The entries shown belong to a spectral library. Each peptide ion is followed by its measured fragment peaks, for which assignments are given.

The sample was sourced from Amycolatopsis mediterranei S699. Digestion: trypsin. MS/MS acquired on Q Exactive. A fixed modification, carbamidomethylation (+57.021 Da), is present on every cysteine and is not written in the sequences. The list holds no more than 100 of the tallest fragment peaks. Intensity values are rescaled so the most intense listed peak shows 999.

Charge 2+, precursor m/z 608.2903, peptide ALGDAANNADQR
84.081 14
86.097 448 immonium L/I
101.071 59 immonium Q
120.081 148
129.102 64
130.086 16
143.081 11 internal-AA
147.113 72
157.133 999 a2
159.113 72
165.102 91
171.113 18 internal-LG
173.057 14 internal-GD
175.119 96 y1
183.149 12
185.128 406 b2
187.071 14 internal-DA
187.107 184
211.143 15
214.120 11
239.150 19
240.134 47
242.149 83 b3
244.093 112 internal-DQ
257.160 121
258.145 216
259.109 16
269.124 22
270.109 19
275.171 221
276.134 409
285.167 12 y2-H2O
286.141 106 internal-LGD
287.136 20
289.155 23
294.146 16
297.119 23
303.177 596 y2
311.172 17
312.155 13
315.130 105 internal-ADQ
334.176 157
339.166 20 b4-H2O
351.202 114
357.177 111 b4
383.192 61
386.166 37
387.203 71
400.217 39 a5
405.213 36
410.204 21 b5-H2O
418.203 83 y3
422.175 21
422.239 561
428.215 51 b5
434.241 17
462.234 59
471.254 14
489.240 122 y4
521.307 21
526.189 15
577.763 15
578.261 17
586.261 18 y5-NH3
591.317 70
599.313 22
603.285 174 y5
700.305 65 y6-NH3
717.327 455 y6
718.460 12
771.336 45 y7-NH3
788.363 425 y7
859.401 393 y8
974.429 154 y9
1013.432 20 y10-H2O
1014.425 71 y10-NH3
1031.449 799 y10
Match probability: 0.99